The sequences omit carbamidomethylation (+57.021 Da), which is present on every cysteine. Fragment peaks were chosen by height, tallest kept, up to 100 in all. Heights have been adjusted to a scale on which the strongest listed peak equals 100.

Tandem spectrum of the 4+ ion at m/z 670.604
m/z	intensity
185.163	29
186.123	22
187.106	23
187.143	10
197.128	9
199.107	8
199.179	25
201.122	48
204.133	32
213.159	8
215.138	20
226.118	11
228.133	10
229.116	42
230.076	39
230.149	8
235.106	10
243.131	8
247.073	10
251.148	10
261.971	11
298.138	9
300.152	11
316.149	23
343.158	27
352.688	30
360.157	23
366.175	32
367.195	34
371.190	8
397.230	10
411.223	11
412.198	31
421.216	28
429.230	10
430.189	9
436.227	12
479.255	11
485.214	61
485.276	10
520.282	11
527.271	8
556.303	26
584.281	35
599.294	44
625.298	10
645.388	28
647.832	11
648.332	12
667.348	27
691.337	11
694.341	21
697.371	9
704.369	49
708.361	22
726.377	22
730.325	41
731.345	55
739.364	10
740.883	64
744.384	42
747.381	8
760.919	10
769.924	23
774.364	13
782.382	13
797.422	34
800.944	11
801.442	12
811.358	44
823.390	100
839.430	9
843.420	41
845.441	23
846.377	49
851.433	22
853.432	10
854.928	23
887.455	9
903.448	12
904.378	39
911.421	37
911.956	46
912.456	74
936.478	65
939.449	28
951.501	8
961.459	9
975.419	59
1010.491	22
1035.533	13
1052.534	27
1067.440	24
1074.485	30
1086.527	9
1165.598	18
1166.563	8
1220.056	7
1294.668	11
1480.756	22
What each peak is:
y15^2 isotope	912.46
y12^2	740.88
y15^2	911.96
y6	811.36
b8	744.38
y3	367.20
y13^2	797.42
y2	204.13
y7	939.45
y8	1052.53
internal IND	343.16
b6	556.30
internal DIS	316.15
y2-17	187.11
y14^2	854.93
y12	1480.76
b2	186.12
b8-18	726.38
y15-17^2	903.45
y10^2 isotope	648.33
internal VEA	300.15
y10	1294.67
y10^2	647.83
internal ISVE	429.23
internal NDIS	430.19
internal DIS-18	298.14
y11^2	697.37
b11	1086.53
internal VEAA	371.19
b4-17^2	199.11
Sequence: GKVEAASTINDISVEILKWEEYGK
Conf.: 99%
Modifications: none; Chemical formula: C120H191N29O40; Calculated mass: 2678.3803 Da; Share of listed intensity explained: 31%; Bonds covered: 14 of 23; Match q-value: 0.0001; Measured neutral mass: 2678.387 Da; Order not fixed by the main ion series: G1-K2, V3-A6, S7-T8, E15-I16, W19-E21, G23-K24

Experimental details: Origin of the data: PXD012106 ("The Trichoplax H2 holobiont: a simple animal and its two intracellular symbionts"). Taxonomy: Trichoplax sp. H2. Experimental condition: material: whole animals. The enzyme used for digestion was trypsin. Fragment spectra were generated by HCD and measured on Q Exactive.